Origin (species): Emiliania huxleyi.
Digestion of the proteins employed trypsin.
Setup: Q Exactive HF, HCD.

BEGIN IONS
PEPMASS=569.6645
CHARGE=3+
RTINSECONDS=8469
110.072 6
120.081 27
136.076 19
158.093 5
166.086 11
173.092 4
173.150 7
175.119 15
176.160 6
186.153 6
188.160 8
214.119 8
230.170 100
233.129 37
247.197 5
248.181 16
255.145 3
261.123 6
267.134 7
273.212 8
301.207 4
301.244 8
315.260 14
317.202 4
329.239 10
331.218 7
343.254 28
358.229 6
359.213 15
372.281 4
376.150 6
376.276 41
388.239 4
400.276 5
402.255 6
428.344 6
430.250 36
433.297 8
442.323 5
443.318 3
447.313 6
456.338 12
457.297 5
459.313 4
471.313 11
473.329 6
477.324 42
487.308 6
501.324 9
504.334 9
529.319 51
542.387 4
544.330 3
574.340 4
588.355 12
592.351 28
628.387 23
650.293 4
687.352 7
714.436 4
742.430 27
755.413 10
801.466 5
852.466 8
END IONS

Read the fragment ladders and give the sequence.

The uncharged mass of the precursor at m/z 569.6645 (3+) is 1705.972 Da.

Take water plus a proton (19.018) as the start and read the y series from the C-terminus:
y1 376.276: +357.258 = K(+229.16)
y2 477.324: +101.048 = T
y3 592.351: +115.027 = D
y4 755.413: +163.062 = Y
y5 852.466: +97.053 = P
Whole peptide (MH+) minus the last y ion: 854.51 = a stretch of undetermined residues

We read the b series from the N-terminus, starting from a proton (1.007):
b1 359.213: +358.206 = E with the terminal +229.16
b2 430.250: +71.037 = A
b3 529.319: +99.069 = V
b4 628.387: +99.068 = V
b5 742.430: +114.043 = N

b 742.430 plus y 852.466 differs from the neutral mass plus two protons by 113.09 = L/I

(tmt)-EAVVNIPYDTK(tmt) matches; calculated mass 1705.966 Da. These steps cannot tell L from I.

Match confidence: 99%
What each peak is: 376.276 y1; 477.324 y2; 592.351 y3; 755.413 y4; 852.466 y5; 359.213 b1; 430.250 b2; 529.319 b3; 628.387 b4; 742.430 b5; 459.313 y2-H2O; 574.340 y3-H2O; 331.218 a1; 402.255 a2; 501.324 a3; 714.436 a5; 214.119 VN internal; 233.129 PY-CO internal; 261.123 PY internal; 376.150 PYD internal; 136.076 imm. Y; 230.170 intact tag